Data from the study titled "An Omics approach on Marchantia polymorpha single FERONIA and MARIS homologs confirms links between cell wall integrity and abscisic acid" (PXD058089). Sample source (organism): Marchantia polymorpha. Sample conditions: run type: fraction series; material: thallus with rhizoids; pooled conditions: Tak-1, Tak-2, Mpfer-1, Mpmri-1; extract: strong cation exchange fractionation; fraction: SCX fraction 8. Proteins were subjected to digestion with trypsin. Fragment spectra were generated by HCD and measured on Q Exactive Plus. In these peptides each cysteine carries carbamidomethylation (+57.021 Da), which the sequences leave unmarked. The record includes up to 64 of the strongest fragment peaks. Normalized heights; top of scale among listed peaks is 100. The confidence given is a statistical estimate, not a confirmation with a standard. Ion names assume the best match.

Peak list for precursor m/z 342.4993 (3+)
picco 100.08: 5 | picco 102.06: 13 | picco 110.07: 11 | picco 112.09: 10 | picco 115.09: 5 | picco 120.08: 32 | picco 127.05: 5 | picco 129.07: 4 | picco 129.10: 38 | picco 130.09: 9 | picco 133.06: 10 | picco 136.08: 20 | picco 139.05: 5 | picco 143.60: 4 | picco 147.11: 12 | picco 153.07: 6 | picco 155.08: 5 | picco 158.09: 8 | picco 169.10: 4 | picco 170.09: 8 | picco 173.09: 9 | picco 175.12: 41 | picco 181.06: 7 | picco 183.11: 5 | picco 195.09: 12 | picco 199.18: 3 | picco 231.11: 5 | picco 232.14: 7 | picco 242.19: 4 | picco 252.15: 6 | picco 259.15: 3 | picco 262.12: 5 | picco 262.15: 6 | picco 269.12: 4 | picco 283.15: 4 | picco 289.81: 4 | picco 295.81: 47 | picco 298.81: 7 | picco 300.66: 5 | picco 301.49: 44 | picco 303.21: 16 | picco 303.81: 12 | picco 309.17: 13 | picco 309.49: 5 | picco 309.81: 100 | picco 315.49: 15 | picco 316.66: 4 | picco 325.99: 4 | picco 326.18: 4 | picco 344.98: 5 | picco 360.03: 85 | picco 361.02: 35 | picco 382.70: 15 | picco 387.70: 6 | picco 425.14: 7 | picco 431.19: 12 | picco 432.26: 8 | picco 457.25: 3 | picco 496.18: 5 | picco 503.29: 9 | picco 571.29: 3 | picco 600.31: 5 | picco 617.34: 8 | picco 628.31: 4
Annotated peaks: 175.12 y1 +R; 303.21 y2 +K; 432.26 y3 +E; 503.29 y4 +A; 252.15 y4++; 617.34 y5 +N; 309.17 y5++; 382.70 y6++ +F; 158.09 y1-NH3; 143.60 y2-NH3++; 600.31 y5-NH3; 300.66 y5-NH3++; 102.06 immonium E; 112.09 immonium R-NH3; 120.08 immonium F
Putative peptide: NM(+15.99)FNAEKR
Chance of being right: 99%
Lower-ranked matches: none
PTMs: oxidation on M2
Elemental formula: C42H68N14O14S
Cleavages seen: 6 of 7
Protein's organism: Marchantia polymorpha
Precursor neutral mass: 1024.476 Da
Order taken from the database: N1-M2